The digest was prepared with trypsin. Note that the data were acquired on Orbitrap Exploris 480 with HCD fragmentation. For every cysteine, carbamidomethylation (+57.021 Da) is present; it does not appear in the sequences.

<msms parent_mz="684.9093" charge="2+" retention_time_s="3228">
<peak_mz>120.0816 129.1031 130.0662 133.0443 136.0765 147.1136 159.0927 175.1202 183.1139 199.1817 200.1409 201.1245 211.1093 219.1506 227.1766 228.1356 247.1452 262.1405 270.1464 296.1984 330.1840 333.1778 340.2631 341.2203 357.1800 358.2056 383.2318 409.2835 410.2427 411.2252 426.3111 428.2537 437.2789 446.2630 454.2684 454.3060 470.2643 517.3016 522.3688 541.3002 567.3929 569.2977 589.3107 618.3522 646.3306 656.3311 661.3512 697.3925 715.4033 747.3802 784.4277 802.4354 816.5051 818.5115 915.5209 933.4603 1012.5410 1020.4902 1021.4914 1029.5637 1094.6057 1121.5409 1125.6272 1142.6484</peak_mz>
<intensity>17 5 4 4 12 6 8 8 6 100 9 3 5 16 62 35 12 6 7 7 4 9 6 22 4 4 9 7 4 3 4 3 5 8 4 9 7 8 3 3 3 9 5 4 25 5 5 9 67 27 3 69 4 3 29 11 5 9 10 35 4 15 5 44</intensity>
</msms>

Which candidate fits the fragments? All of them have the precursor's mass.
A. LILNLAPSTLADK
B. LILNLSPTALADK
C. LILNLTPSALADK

B
The matched b and y ions number 12 for A, 16 for B and 13 for C.

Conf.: 0.99
Ions assigned:
- y1-H2O, 129.1031
- y1, 147.1136
- int. LS-H2O, 183.1139
- a2, 199.1817
- int. LN-CO, 200.1409
- int. LS, 201.1245
- b2, 227.1766
- int. LN, 228.1356
- y2, 262.1405
- int. PTA, 270.1464
- y3, 333.1778
- b3, 340.2631
- int. ILN, 341.2203
- int. SPTA, 357.1800
- y7 2+, 358.2056
- int. PTAL, 383.2318
- a4, 426.3111
- y4-H2O, 428.2537
- b4-NH3, 437.2789
- y4, 446.2630
- int. PTALA, 454.2684
- b4, 454.3060
- y5, 517.3016
- b5, 567.3929
- int. PTALAD, 569.2977
- y6, 618.3522
- y7-H2O, 697.3925
- y7, 715.4033
- y8-H2O, 784.4277
- y8, 802.4354
- y9, 915.5209
- y10-NH3, 1012.5410
- y10, 1029.5637
- y11-NH3, 1125.6272
- y11, 1142.6484